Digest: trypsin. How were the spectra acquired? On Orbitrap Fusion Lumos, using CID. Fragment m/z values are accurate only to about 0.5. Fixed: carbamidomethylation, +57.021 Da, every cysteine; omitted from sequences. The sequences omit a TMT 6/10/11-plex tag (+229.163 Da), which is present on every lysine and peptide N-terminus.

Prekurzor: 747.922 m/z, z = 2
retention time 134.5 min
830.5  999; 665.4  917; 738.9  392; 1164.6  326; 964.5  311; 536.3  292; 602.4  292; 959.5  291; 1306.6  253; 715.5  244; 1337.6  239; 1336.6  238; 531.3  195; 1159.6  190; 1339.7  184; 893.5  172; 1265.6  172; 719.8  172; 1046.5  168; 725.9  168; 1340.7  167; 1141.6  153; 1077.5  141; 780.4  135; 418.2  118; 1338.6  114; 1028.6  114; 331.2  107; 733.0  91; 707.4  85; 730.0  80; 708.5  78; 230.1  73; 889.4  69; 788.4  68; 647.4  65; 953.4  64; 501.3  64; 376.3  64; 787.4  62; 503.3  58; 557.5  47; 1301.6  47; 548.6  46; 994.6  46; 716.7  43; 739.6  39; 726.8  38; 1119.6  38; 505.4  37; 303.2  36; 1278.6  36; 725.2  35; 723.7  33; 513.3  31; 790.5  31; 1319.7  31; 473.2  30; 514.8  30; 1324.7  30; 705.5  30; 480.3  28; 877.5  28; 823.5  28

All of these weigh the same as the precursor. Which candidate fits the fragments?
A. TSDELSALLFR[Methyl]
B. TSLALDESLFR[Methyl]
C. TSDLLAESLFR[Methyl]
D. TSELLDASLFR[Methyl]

B - TSLALDESLFR[Methyl].

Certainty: 0.90
Peaks accounted for: [(303.2, "a1"), (331.2, "b1"), (418.2, "b2"), (503.3, "a3"), (513.3, "b3-H2O"), (531.3, "b3"), (536.3, "y4"), (602.4, "b4"), (647.4, "y5-H2O"), (665.4, "y5"), (715.5, "b5"), (738.9, "precursor-H2O++"), (780.4, "y6"), (830.5, "b6"), (893.5, "y7"), (959.5, "b7"), (964.5, "y8"), (1028.6, "b8-H2O"), (1046.5, "b8"), (1077.5, "y9"), (1141.6, "b9-H2O"), (1159.6, "b9"), (1164.6, "y10"), (1278.6, "a10"), (1306.6, "b10")]